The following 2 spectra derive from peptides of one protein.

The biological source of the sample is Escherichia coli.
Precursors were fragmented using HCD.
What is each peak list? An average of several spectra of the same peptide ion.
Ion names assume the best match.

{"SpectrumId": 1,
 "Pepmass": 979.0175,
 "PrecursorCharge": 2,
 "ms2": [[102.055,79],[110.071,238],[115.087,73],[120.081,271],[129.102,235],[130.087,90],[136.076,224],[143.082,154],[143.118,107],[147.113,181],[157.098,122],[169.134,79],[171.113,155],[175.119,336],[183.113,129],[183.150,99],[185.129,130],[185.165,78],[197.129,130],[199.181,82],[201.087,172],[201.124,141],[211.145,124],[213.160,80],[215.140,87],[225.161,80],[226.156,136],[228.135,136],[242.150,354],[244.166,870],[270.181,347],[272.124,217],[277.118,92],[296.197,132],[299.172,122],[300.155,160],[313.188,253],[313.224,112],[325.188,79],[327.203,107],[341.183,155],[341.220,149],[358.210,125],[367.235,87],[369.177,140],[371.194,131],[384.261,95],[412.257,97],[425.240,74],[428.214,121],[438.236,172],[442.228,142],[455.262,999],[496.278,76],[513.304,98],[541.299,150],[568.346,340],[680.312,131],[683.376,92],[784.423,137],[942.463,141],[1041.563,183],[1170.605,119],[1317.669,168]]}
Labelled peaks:
mz,ion
147.113,y1 +K
244.166,y2 +P
358.210,y3 +N
455.262,y4 +P
568.346,y5 +L
683.376,y6 +D
784.423,y7 +T
1041.563,y10 +GSI
1170.605,y11 +E
1317.669,y12 +F
157.098,b2 +VG
270.181,b3 +L
341.220,b4 +A
412.257,b5 +A
541.299,b6 +E
130.087,y1-NH3
226.156,y2-H2O
341.183,y3-NH3
438.236,y4-NH3
129.102,a2
313.224,a4
384.261,a5
513.304,a6
115.087,int. AA-CO
143.082,int. AA
143.118,int. GL-CO
171.113,int. GL
183.113,int. SI-H2O
183.150,int. LP-CO
185.129,int. LA
197.129,int. IT-H2O
201.087,int. AE
201.124,int. SI
211.145,int. LP
215.140,int. IT
242.150,int. GLA
272.124,int. AAE
277.118,int. FE
300.155,int. AEV
313.188,int. GLAA
325.188,int. LPN
371.194,int. AAEV
102.055,immonium E
120.081,immonium F
Sequence: VGLAAEVFEGSITDLPNPK, firm

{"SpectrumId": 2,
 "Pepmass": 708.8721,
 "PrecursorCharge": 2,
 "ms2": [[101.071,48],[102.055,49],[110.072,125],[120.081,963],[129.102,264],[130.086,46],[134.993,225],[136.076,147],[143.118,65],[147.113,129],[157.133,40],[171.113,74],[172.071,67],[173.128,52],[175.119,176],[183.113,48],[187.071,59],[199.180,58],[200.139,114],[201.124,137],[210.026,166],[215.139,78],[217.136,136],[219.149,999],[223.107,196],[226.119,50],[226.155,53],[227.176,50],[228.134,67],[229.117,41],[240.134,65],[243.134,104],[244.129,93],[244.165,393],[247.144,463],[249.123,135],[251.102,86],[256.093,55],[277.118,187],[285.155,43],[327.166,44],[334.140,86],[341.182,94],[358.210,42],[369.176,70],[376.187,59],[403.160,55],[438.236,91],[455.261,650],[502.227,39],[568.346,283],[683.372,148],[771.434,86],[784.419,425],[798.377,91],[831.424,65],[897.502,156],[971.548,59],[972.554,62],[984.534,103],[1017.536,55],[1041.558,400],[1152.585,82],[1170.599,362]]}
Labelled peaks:
mz,ion
147.113,y1 +K
244.165,y2 +P
358.210,y3 +N
455.261,y4 +P
568.346,y5 +L
683.372,y6 +D
784.419,y7 +T
897.502,y8 +I
984.534,y9 +S
1041.558,y10 +G
1170.599,y11 +E
247.144,b2 +VF
376.187,b3 +E
129.102,y1-H2O
130.086,y1-NH3
226.155,y2-H2O
341.182,y3-NH3
438.236,y4-NH3
1152.585,y11-H2O
502.227,b5-H2O
219.149,a2
173.128,int. SI-CO
183.113,int. SI-H2O
187.071,int. EG
201.124,int. SI
215.139,int. IT
229.117,int. DL
249.123,int. FE-CO
277.118,int. FE
334.140,int. FEG
102.055,immonium E
120.081,immonium F
Sequence: VFEGSITDLPNPK, firm

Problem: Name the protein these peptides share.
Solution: Dihydrolipoyl dehydrogenase (lpdA, P0A9P0).

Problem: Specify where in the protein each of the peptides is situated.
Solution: VGLAAEVFEGSITDLPNPK (452-470), VFEGSITDLPNPK (458-470).

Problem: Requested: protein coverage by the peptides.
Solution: 19/474 residues (4%).